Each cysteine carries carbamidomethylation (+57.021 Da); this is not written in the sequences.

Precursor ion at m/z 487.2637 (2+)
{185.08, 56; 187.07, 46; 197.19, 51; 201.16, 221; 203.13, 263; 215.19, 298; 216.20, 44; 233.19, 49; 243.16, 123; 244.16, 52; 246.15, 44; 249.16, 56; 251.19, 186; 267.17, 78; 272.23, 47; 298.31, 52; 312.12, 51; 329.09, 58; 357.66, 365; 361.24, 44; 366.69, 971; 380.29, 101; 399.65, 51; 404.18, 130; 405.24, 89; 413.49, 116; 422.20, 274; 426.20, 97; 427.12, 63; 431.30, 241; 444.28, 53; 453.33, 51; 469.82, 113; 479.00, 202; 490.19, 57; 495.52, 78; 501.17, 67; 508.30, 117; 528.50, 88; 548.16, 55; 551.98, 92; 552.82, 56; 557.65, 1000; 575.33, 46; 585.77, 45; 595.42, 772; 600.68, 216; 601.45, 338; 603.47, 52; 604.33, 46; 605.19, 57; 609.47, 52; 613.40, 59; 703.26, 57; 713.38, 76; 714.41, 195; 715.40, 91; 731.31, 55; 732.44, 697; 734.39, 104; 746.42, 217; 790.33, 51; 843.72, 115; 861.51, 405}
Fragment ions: y6^2+ 366.69 | a2 215.19 | b6 714.41 | y4^2+ 251.19 | b2 243.16 | b6 iso1 715.40 | y6-H2O 713.38 | y6 731.31
Likeliest peptide: LEDDLQIK (confidence 45%); IEQLDEVK (confidence 10%); something else (confidence 45%)
Another sequence also explains some of the peaks.
Measured neutral mass: 972.513 Da

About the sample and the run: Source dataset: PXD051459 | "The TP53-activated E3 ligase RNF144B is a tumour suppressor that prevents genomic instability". Origin (species): Mus musculus. The sample: material: oncogene-expressing (E1A, HRas G12V) mouse embryonic fibroblasts; genotype: control shRNA (Renilla); medium: DMEM with 10% FBS. The proteins were cleaved with trypsin. How were the spectra acquired? On Orbitrap Eclipse, using HCD. Fragments were measured at unit resolution, so match them within 0.5 m/z.